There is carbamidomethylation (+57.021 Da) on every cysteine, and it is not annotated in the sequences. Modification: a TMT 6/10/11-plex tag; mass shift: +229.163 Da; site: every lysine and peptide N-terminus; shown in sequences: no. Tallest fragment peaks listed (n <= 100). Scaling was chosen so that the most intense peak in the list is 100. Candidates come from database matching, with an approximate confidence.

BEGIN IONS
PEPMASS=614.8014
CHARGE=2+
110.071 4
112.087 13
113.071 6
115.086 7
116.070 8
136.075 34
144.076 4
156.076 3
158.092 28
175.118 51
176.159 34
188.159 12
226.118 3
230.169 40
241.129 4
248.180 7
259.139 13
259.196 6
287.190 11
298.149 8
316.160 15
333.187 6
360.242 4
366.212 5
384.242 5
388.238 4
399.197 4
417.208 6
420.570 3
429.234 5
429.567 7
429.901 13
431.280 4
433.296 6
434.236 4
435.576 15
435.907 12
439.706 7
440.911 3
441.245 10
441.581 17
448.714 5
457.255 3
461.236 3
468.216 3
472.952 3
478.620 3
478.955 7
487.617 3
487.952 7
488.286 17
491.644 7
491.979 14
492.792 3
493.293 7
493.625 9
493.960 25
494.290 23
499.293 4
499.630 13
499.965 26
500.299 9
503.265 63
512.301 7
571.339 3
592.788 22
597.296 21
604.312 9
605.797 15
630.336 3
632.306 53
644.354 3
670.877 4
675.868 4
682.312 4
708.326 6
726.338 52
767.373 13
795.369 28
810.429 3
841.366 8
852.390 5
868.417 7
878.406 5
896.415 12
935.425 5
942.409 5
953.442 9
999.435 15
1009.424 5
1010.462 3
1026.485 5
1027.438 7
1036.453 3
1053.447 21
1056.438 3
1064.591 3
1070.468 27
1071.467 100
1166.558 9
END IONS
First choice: GTDEYTGTR (confidence 99%)
Chemical formula: C48[13C]4H82N13[15N]O20
Calculated mass: 1227.5934 Da
Mass error: -4.2 ppm
Intensity explained: 45%
Backbone bonds with an ion: 8 of 8
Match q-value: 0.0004
Protein match: Aminotransferase class I/classII large domain-containing protein (NEMVEDRAFT_v1g113623, A7SCT4)
Protein positions: 236-244
Species: Nematostella vectensis
Observed mass: 1227.588 Da
Ions assigned:
mz,ion
175.118,y(1) +R
333.187,y(3) +GT
434.236,y(4) +T
597.296,y(5) +Y
726.338,y(6) +E
841.366,y(7) +D
942.409,y(8) +T
287.190,b(1) +G
388.238,b(2) +T
503.265,b(3) +D
632.306,b(4) +E
795.369,b(5) +Y
896.415,b(6) +T
953.442,b(7) +G
158.092,y(1)-NH3
259.139,y(2)-NH3
316.160,y(3)-NH3
417.208,y(4)-NH3
708.326,y(6)-H2O
878.406,b(6)-H2O
935.425,b(7)-H2O
259.196,a(1)
360.242,a(2)
604.312,a(4)
767.373,a(5)
868.417,a(6)
605.797,p-H2O++
112.087,imm R-NH3
136.075,imm Y
230.169,whole tag

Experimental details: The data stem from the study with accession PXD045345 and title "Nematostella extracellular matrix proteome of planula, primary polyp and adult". The specimen is from Nematostella vectensis. Sample conditions: material: decellularized mesoglea (extracellular matrix). Protein cleavage by trypsin. Instrument used: Q Exactive.